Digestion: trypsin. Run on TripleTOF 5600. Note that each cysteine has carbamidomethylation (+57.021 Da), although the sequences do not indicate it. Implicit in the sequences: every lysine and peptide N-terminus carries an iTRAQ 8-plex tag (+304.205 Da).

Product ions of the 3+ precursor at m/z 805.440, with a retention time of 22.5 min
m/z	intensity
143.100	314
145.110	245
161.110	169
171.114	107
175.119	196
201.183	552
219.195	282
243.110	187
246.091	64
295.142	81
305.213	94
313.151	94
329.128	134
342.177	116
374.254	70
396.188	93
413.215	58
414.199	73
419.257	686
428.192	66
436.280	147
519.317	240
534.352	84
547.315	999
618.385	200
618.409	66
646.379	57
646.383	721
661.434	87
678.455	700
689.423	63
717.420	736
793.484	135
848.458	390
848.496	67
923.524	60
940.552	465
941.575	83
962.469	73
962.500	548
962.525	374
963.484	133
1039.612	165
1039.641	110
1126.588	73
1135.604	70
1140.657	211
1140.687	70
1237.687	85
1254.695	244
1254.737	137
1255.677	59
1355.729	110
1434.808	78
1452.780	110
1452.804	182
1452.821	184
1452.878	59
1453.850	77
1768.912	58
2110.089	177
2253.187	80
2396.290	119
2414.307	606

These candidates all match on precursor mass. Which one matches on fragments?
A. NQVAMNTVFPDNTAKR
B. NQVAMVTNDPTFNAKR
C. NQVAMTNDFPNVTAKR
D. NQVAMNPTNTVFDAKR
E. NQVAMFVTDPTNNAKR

D
Count of matched b and y ions: 10 for A, 8 for B, 8 for C, 15 for D and 8 for E.

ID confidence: confident
Peak assignments:
internal-VA 171.114
y1 175.119
internal-MN 246.091
internal-NPT-H2O 295.142
intact tag 305.213
internal-NPT 313.151
internal-PTNT 414.199
b1 419.257
a2 519.317
b2 547.315
a3 618.385
b3 646.383
y3-NH3 661.434
y3 678.455
a4 689.423
b4 717.420
y4 793.484
b5 848.458
y5-NH3 923.524
y5 940.552
b6 962.500
y6 1039.612
y7 1140.657
y8-NH3 1237.687
y8 1254.695
y10-H2O 1434.808
y10 1452.804
y13 1768.912
prec 2414.307